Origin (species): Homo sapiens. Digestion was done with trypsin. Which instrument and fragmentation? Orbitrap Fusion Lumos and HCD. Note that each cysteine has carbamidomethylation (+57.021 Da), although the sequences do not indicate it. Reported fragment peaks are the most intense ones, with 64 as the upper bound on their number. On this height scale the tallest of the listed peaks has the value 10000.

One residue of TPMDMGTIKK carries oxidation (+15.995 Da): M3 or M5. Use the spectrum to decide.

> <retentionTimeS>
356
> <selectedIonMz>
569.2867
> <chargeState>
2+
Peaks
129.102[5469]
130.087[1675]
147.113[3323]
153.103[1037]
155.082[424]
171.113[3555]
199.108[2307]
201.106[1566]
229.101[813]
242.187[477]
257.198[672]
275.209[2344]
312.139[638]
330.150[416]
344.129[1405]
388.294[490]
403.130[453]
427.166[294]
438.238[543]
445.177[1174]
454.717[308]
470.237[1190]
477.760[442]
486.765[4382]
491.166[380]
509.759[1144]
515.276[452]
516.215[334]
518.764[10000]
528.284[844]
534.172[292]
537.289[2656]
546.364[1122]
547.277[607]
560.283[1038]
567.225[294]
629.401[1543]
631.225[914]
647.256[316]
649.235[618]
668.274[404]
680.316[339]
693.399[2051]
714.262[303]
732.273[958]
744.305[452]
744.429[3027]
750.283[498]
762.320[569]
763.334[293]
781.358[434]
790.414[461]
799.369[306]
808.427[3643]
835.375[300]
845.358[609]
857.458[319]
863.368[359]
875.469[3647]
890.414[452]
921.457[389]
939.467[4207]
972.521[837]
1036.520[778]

The peptide is TPMDM[Oxidation]GTIKK, with the modification on M5. Looking at b4 at 445.177, y6 at 693.399 and y7 at 808.427, the match is with M5, not with M3.

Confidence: almost certain
Matched peaks: 129.102 (y1-H2O), 130.087 (y1-NH3), 147.113 (y1), 171.113 (a2), 199.108 (b2), 201.106 (internal-PM-CO), 229.101 (internal-PM), 242.187 (internal-IK), 257.198 (y2-H2O), 275.209 (y2), 312.139 (b3-H2O), 330.150 (b3), 344.129 (internal-PMD), 388.294 (y3), 427.166 (b4-H2O), 438.238 (y8-CH4SO++), 445.177 (b4), 470.237 (y8++), 486.765 (y9-CH4SO++), 491.166 (internal-PMDM[Oxidation]), 509.759 (y9-H2O++), 518.764 (y9++), 537.289 (precursor-CH4SO++), 546.364 (y5), 560.283 (precursor-H2O++), 629.401 (y6-CH4SO), 631.225 (b6-H2O), 649.235 (b6), 693.399 (y6), 732.273 (b7-H2O), 744.429 (y7-CH4SO), 750.283 (b7), 790.414 (y7-H2O), 799.369 (b8-CH4SO), 808.427 (y7), 835.375 (a8), 845.358 (b8-H2O), 863.368 (b8), 875.469 (y8-CH4SO), 921.457 (y8-H2O), 939.467 (y8), 972.521 (y9-CH4SO), 1036.520 (y9)